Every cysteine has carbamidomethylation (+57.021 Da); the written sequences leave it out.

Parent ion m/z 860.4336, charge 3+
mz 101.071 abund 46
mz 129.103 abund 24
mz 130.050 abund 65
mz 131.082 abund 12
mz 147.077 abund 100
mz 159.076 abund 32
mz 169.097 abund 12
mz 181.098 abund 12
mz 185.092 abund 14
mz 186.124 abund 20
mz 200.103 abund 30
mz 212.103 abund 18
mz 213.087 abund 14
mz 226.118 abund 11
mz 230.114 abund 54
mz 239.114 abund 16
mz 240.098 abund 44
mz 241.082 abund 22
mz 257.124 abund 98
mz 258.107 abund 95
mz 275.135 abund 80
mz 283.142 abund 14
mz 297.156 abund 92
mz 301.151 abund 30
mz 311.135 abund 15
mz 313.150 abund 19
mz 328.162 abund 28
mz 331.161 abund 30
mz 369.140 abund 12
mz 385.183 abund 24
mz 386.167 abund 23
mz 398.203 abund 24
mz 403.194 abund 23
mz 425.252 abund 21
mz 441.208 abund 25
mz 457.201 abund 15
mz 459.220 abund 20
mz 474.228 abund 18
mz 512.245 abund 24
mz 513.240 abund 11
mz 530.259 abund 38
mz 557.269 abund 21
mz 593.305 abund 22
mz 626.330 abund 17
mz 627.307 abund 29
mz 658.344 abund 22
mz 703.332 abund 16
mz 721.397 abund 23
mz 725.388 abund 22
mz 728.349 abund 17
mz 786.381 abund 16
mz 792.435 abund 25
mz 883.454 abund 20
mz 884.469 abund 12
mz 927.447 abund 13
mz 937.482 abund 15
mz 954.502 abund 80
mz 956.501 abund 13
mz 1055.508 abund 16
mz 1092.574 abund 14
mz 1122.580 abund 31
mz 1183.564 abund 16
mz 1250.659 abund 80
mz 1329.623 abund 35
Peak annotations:
147.077 y1
257.124 y2-H2O
258.107 y2-NH3
297.156 int(PQA)
1250.659 b13
954.502 b10
275.135 y2
130.050 y1-NH3
230.114 b3
101.071 imm. Q
530.259 b6
1329.623 y12
159.076 b2
1122.580 b12
200.103 int(QA)
331.161 b4
301.151 int(ATQ)
627.307 int(PTAQTQ)
328.162 int(QAQ)
441.208 b5-H2O
512.245 b6-H2O
398.203 int(AQPT)
385.183 y3-H2O
403.194 y3
386.167 y3-NH3
593.305 int(PQAPAQ)
658.344 b7
425.252 int(QAKP)
459.220 b5
883.454 b9
313.150 b4-H2O
212.103 b3-H2O
474.228 y4
703.332 y6
457.201 y4-NH3
937.482 b10-NH3
283.142 int(ATQ-H2O)
131.082 a2
169.097 int(AP)
513.240 b6-NH3
226.118 int(PQ)
Sequence: SAATQAKPQAPAQPTAQTQTQAQQQ
Posterior probability: 99%
Other possibilities: none
PTMs: none
Elemental formula: C106H175N35O40
Theoretical neutral mass: 2578.2736 Da
Precursor mass error: +2.1 ppm
Bonds covered: 15 of 24
Organism: Burkholderia thailandensis
Order not shown by the fragments: S1-A2, P8-Q9, P11-A12, P14-Q19, T20-Q21

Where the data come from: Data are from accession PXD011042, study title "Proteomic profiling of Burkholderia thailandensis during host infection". The study covers Homo sapiens and Burkholderia thailandensis. Sample conditions: extract: total lysate (input); fraction: gel band 10. The digesting enzyme was trypsin. The instrument used was Q Exactive.